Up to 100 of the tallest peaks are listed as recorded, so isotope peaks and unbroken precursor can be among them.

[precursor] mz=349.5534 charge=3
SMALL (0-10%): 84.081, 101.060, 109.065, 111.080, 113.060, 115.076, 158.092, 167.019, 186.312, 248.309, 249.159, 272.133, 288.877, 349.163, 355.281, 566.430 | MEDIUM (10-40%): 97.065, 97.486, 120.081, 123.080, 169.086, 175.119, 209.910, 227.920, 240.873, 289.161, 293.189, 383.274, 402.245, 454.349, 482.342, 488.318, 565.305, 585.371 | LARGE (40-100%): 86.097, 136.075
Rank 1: RLLVYINR, firm, 99%
Modifications: none
Precursor mass error: -1.2 ppm
Backbone bonds with an ion: 5 of 7
Source protein: tRNA (guanine(10)-N(2))-methyltransferase (TRM11, Q12463)
Organism: Saccharomyces cerevisiae
Measured neutral mass: 1045.638 Da
Fragment annotation:
  86.097 immonium L/I
  136.075 immonium Y
  158.092 y1-NH3
  175.119 y1
  272.133 y2-NH3
  289.161 y2
  355.281 a3
  383.274 b3
  402.245 y3
  454.349 a4
  482.342 b4
  565.305 y4

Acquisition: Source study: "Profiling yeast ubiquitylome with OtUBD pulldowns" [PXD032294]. Derived from Saccharomyces cerevisiae. Sample conditions: material: whole cell lysate, affinity pulldown eluate; medium: YPD; time: mid-exponential phase. Enzymatic digestion was performed using trypsin. Instrument | Q Exactive.